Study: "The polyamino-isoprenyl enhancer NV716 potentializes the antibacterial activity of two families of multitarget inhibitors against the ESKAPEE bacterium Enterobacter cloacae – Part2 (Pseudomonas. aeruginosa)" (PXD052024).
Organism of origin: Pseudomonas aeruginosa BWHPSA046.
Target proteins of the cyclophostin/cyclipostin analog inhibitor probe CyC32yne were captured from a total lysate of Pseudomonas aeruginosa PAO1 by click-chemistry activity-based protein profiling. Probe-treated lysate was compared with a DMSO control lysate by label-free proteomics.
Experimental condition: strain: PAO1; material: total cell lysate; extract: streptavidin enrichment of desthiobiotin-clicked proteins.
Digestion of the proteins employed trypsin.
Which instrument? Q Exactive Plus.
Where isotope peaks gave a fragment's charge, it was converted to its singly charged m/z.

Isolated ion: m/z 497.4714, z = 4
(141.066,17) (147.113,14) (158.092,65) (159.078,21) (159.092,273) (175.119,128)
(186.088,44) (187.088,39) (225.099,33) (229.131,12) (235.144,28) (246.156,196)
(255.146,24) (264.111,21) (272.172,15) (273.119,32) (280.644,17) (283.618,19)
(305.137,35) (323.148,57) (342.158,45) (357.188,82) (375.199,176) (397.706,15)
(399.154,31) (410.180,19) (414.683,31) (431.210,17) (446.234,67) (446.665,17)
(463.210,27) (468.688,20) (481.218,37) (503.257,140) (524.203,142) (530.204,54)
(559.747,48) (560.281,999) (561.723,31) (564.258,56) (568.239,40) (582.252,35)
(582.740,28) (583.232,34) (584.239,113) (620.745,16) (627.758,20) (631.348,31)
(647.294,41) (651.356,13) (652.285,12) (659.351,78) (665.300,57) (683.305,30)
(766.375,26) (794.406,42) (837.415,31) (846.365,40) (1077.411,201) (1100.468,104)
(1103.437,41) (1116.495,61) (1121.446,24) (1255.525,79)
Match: unidentified
Observed mass: 1985.856 Da